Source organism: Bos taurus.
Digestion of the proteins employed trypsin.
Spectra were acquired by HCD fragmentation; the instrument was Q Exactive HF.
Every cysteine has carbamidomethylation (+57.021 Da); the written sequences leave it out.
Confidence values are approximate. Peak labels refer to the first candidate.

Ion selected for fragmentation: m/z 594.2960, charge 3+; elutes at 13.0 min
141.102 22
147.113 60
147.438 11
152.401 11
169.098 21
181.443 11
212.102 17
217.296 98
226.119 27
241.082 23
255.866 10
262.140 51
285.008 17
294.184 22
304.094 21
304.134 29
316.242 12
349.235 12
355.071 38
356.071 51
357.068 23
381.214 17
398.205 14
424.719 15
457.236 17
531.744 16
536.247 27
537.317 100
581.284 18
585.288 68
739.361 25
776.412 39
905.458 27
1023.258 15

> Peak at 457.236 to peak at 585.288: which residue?
The gap amounts to 128.052; the matching residue is glutamine (Q) at residue mass 128.059.

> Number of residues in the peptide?
The peptide is 16 residues long.

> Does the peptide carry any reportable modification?
Nope.

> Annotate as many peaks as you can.
ion	m/z
b(4)	585.288
y(1)	147.113
y(2)	262.140
y(8)	776.412
y(9)	905.458
b(6)	739.361
b(10)++	581.284
b(3)	457.236
b(9)++	531.744

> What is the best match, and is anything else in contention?
RYHQPGHEGVTSAVDK (prob. 99%)

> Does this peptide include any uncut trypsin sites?
The sequence shows 1: after R1.